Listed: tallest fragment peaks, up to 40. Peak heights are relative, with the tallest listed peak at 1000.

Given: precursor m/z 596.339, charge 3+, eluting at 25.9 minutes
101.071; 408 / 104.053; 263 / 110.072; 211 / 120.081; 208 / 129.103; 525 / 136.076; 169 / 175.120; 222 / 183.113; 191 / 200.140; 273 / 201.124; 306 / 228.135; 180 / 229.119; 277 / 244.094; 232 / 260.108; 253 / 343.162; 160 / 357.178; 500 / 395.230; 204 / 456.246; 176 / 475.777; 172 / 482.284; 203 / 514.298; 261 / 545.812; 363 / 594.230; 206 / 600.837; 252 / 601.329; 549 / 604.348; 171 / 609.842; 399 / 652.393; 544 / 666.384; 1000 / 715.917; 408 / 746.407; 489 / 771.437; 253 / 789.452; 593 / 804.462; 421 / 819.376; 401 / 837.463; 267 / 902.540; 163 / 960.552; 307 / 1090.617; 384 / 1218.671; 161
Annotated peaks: 666.384 -> y12²⁺, 789.452 -> y7, 601.329 -> y11-NH3²⁺, 652.393 -> y6, 357.178 -> b3, 101.071 -> Imm-Q, 715.917 -> y13²⁺, 609.842 -> y11²⁺, 1090.617 -> y10, 545.812 -> y10²⁺, 201.124 -> a2, 229.119 -> b2, 200.140 -> internal QV-CO, 837.463 -> y15²⁺, 600.837 -> y11-H2O²⁺, 244.094 -> internal DQ, 175.120 -> y1, 110.072 -> Imm-H, 395.230 -> y7²⁺, 482.284 -> y4, 228.135 -> internal QV, 456.246 -> b4, 902.540 -> y8, 1218.671 -> y11, 343.162 -> internal DQV
Proposed peptides:
- LDQVIQSTIHGLHVAR (confidence 99%)
Modified residues: none; Elemental formula: C78H131N25O23; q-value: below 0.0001; Order taken from the database: S7-T8, G11-L12, H13-A15

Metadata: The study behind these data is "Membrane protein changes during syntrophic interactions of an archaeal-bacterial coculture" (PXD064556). The study's record names Nitratidesulfovibrio vulgaris str. Hildenborough and Methanococcus maripaludis S2. The sample: material: whole cells; medium: CCMA medium, anaerobic, 37 °C; time: stationary phase. Cleaved with trypsin. The mass spectrometer used was Orbitrap Exploris 480, with HCD as the fragmentation method.